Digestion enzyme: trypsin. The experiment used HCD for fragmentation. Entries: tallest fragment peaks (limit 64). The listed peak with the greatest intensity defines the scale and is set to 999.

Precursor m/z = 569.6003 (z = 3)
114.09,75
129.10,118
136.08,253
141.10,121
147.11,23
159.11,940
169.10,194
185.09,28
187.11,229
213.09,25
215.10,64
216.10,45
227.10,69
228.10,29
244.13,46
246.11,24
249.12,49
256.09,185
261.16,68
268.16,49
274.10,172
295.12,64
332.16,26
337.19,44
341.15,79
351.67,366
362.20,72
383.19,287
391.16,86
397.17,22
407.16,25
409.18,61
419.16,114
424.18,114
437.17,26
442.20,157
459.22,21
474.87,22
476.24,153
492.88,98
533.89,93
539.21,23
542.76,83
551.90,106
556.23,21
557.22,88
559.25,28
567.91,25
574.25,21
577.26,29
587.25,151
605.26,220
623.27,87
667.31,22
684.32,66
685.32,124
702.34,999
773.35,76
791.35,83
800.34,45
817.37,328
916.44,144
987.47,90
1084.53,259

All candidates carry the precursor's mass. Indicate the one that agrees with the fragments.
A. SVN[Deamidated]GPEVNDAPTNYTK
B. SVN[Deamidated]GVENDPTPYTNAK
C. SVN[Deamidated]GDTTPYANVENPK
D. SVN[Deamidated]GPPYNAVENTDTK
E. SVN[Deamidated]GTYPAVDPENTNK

(E)

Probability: 0.95
Peak labels: y1 +K (147.11), y2 +N (261.16), y3 +T (362.20), y4 +N (476.24), y6 +PE (702.34), y6^2 (351.67), y7 +D (817.37), y8 +V (916.44), y9 +A (987.47), y10 +P (1084.53), y10^2 (542.76), b2 +SV (187.11), b6 (623.27), b8 +PA (791.35), y1-H2O (129.10), y2-NH3 (244.13), y4-NH3 (459.22), y6-H2O (684.32), y6-NH3 (685.32), y7-NH3 (800.34), b2-H2O (169.10), b4-H2O (341.15), b5-H2O (442.20), b8-H2O (773.35), a2 (159.11), internal-DP-CO (185.09), internal-DP (213.09), internal-VN[Deamidated] (215.10), internal-NT (216.10), internal-PE (227.10), internal-N[Deamidated]GT-H2O (256.09), internal-PAV (268.16), internal-N[Deamidated]GT (274.10), internal-YPA (332.16), internal-PAVD (383.19), internal-N[Deamidated]GTY (437.17), internal-PENTN (556.23), immonium Y (136.08)